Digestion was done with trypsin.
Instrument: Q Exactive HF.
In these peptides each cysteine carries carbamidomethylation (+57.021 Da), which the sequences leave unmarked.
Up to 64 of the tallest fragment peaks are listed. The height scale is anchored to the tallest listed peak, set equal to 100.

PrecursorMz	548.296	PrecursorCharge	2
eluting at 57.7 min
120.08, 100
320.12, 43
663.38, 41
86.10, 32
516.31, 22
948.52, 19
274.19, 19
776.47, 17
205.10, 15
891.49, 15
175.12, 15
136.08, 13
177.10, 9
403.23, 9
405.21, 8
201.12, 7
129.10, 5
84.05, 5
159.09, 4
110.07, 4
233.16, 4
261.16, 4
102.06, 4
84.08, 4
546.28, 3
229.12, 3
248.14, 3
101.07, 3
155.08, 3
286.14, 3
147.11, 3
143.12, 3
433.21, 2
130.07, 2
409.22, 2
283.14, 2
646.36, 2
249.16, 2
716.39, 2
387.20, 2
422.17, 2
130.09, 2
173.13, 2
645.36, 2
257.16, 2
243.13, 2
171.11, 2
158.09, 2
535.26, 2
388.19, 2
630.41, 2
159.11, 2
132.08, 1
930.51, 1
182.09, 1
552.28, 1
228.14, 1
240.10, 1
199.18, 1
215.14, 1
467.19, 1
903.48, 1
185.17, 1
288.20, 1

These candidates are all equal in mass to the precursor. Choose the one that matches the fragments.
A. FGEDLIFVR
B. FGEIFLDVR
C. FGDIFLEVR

Choose C, FGDIFLEVR. Match counts for b and y ions: 5 for A, 5 for B and 11 for C.

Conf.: 0.99
Fragment annotation:
m/z 84.05: imm. E-H2O
m/z 86.10: imm. L/I
m/z 102.06: imm. E
m/z 120.08: imm. F
m/z 158.09: y1-NH3
m/z 175.12: y1
m/z 177.10: a2
m/z 201.12: int DI-CO
m/z 205.10: b2
m/z 215.14: int LE-CO
m/z 229.12: int DI
m/z 233.16: int IF-CO
m/z 243.13: int LE
m/z 257.16: y2-NH3
m/z 261.16: int IF
m/z 274.19: y2
m/z 286.14: int GDI
m/z 320.12: b3
m/z 403.23: y3
m/z 405.21: a4
m/z 433.21: b4
m/z 516.31: y4
m/z 646.36: y5-NH3
m/z 663.38: y5
m/z 776.47: y6
m/z 891.49: y7
m/z 930.51: y8-H2O
m/z 948.52: y8